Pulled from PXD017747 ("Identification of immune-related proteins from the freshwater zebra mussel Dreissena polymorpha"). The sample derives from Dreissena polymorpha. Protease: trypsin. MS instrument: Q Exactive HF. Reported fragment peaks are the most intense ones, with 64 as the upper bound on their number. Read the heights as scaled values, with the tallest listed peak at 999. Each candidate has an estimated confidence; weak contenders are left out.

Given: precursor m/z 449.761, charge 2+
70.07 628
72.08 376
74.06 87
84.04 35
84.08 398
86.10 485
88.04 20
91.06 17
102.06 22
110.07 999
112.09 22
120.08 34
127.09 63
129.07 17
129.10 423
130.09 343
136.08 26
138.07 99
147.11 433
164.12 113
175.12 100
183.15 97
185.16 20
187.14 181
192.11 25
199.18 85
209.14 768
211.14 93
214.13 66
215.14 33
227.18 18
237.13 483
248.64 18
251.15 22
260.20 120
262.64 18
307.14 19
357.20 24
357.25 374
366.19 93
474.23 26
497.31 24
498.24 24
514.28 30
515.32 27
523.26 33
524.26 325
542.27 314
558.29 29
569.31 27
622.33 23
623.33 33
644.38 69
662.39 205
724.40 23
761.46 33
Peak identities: 70.07 [immonium P], 72.08 [immonium V], 74.06 [immonium T], 84.08 [immonium K-NH3], 86.10 [immonium L/I], 110.07 [immonium H], 120.08 [immonium F], 129.10 [y1-H2O+], 130.09 [y1-NH3+], 147.11 [y1+], 183.15 [int. PL-CO], 209.14 [a2+], 211.14 [int. PL], 237.13 [b2+], 260.20 [y2+], 262.64 [b5-H2O++], 357.25 [y3+], 366.19 [b3-H2O+], 497.31 [y5-H2O+], 514.28 [a5+], 515.32 [y5+], 524.26 [b5-H2O+], 542.27 [b5+], 644.38 [y6-H2O+], 662.39 [y6+], 761.46 [y7+]
Interpretation: HVFGTPLK
Certainty: 99%
Formula: C43H67N11O10; Theoretical neutral mass: 897.5072 Da; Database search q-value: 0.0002; Protein match: Coronin (DPMN_178952, A0A9D4EDQ1); Protein positions: 12-19; Protein's organism: Dreissena polymorpha; Neutral mass: 897.507 Da; Order taken from the database: G4-T5